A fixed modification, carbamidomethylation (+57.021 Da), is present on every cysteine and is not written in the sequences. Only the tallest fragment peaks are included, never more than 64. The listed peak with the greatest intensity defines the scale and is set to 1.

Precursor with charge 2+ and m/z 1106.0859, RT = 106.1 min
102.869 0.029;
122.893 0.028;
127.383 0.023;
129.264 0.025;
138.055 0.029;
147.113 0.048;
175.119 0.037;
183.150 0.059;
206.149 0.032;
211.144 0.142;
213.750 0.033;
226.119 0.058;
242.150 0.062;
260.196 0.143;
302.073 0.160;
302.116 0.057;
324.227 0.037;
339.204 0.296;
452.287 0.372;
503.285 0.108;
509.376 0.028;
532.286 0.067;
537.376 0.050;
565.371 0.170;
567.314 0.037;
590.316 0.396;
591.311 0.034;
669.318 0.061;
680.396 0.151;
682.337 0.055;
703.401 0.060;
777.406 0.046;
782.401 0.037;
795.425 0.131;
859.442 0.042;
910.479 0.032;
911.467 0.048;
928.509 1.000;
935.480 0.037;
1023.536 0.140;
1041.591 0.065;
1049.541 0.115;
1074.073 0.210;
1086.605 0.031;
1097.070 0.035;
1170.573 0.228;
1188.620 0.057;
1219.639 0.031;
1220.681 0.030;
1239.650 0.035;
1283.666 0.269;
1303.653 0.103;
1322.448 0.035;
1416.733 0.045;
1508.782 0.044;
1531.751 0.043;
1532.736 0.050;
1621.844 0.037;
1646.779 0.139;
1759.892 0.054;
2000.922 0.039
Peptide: IPLQIDDLDM[+15.9949]IPQISNEIK
Chance of being right: 0.99
Mods: oxidation on M10
Chemical formula: C97H163N23O33S
Monoisotopic mass: 2210.1504 Da
Error: +3.1 ppm
Bond coverage: 16 of 18
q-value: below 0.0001
Precursor neutral mass: 2210.157 Da
Annotated peaks:
102.869 0.029 unknown;
122.893 0.028 unknown;
127.383 0.023 unknown;
129.264 0.025 unknown;
138.055 0.029 unknown;
147.113 0.048 y1;
175.119 0.037 unknown;
183.150 0.059 a2;
206.149 0.032 unknown;
211.144 0.142 b2;
213.750 0.033 unknown;
226.119 0.058 int PQ;
242.150 0.062 int LQ;
260.196 0.143 y2;
302.073 0.160 unknown;
302.116 0.057 unknown;
324.227 0.037 b3;
339.204 0.296 int PLQ;
452.287 0.372 b4;
503.285 0.108 y4;
509.376 0.028 unknown;
532.286 0.067 unknown;
537.376 0.050 a5;
565.371 0.170 b5;
567.314 0.037 int PLQID;
590.316 0.396 y5;
591.311 0.034 unknown;
669.318 0.061 int PQISNE;
680.396 0.151 b6;
682.337 0.055 int PLQIDD;
703.401 0.060 y6;
777.406 0.046 b7-18;
782.401 0.037 unknown;
795.425 0.131 b7;
859.442 0.042 unknown;
910.479 0.032 unknown;
911.467 0.048 y8-17;
928.509 1.000 y8;
935.480 0.037 y16-18(2+);
1023.536 0.140 b9;
1041.591 0.065 y9;
1049.541 0.115 y18(2+);
1074.073 0.210 unknown;
1086.605 0.031 unknown;
1097.070 0.035 prec-18(2+);
1170.573 0.228 b10;
1188.620 0.057 y10;
1219.639 0.031 unknown;
1220.681 0.030 unknown;
1239.650 0.035 unknown;
1283.666 0.269 b11;
1303.653 0.103 y11;
1322.448 0.035 unknown;
1416.733 0.045 y12;
1508.782 0.044 b13;
1531.751 0.043 y13;
1532.736 0.050 unknown;
1621.844 0.037 b14;
1646.779 0.139 y14;
1759.892 0.054 y15;
2000.922 0.039 unknown

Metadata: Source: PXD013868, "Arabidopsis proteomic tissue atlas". Sample source (organism): Arabidopsis thaliana. The sample: strain: Columbia-0; genotype: wild type. Protein cleavage by trypsin. Measured on Q Exactive HF (HCD).